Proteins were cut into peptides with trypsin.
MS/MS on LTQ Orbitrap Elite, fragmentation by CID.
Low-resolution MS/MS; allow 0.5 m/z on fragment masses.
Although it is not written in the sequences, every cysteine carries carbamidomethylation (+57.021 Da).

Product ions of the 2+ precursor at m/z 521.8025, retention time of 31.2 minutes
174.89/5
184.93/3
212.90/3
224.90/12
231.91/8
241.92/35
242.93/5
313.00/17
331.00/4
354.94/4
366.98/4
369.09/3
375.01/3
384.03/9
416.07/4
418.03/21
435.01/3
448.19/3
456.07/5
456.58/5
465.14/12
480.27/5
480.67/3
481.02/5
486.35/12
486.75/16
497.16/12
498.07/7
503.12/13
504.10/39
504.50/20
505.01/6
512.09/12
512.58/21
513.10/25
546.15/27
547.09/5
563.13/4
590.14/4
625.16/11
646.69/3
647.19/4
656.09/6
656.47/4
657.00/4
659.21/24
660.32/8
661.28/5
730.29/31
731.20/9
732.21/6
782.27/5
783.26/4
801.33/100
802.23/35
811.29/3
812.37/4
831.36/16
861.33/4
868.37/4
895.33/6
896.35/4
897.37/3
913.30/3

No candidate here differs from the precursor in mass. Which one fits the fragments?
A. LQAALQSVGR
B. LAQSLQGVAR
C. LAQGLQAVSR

A, i.e. LQAALQSVGR. Matched b and y fragment ions: 16 for A, 7 for B and 6 for C.

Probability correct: 99%
Marked peaks: 174.89 -> y(1), 224.90 -> b(2)-NH3, 231.91 -> y(2), 241.92 -> b(2), 313.00 -> b(3), 331.00 -> y(3), 366.98 -> b(4)-NH3, 384.03 -> b(4), 418.03 -> y(4), 465.14 -> y(9) 2+, 497.16 -> b(5), 512.58 -> p-H2O 2+, 546.15 -> y(5), 547.09 -> y(5) M+1, 625.16 -> b(6), 659.21 -> y(6), 660.32 -> y(6) M+1, 730.29 -> y(7), 731.20 -> y(7) M+1, 801.33 -> y(8), 802.23 -> y(8) M+1, 811.29 -> b(8), 868.37 -> b(9)